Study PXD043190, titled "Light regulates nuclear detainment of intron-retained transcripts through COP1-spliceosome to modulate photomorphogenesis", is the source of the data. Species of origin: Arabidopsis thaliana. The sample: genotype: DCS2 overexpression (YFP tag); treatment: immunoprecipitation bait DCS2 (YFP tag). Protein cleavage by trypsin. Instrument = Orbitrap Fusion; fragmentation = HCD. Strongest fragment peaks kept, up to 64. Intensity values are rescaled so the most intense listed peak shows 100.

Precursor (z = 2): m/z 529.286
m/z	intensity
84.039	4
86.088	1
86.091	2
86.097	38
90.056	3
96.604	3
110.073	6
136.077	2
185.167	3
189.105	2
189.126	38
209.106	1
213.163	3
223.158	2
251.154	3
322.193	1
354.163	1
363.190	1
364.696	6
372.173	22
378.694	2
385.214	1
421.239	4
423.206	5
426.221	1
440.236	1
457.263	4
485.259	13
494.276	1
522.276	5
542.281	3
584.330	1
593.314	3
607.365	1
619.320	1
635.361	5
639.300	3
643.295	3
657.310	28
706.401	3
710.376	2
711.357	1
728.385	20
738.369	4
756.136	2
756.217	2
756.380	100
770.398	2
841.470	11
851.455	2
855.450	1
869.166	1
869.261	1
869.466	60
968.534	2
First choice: YAHIGDVIVA
Certainty: 99%
Lower-ranked matches: none in contention
Modified residues: none; Elemental formula: C49H76N12O14; Monoisotopic mass: 1056.5604 Da; Matched intensity: 86%; Bonds covered: 7 of 9; Organism: Arabidopsis thaliana
Peak annotations: 86.097 Imm-L/I | 90.056 y1+ | 110.073 Imm-H | 136.077 Imm-Y | 185.167 internal VI-CO | 189.126 y2+ | 209.106 internal AH | 213.163 internal VI | 223.158 internal HI-CO | 251.154 internal HI | 322.193 internal AHI | 354.163 b3-H2O+ | 372.173 b3+ | 378.694 b7++ | 385.214 internal IGDV | 423.206 internal HIGD | 457.263 a4+ | 485.259 b4+ | 542.281 b5+ | 639.300 b6-H2O+ | 657.310 b6+ | 728.385 a7+ | 738.369 b7-H2O+ | 756.380 b7+ | 841.470 a8+ | 851.455 b8-H2O+ | 869.466 b8+ | 968.534 b9+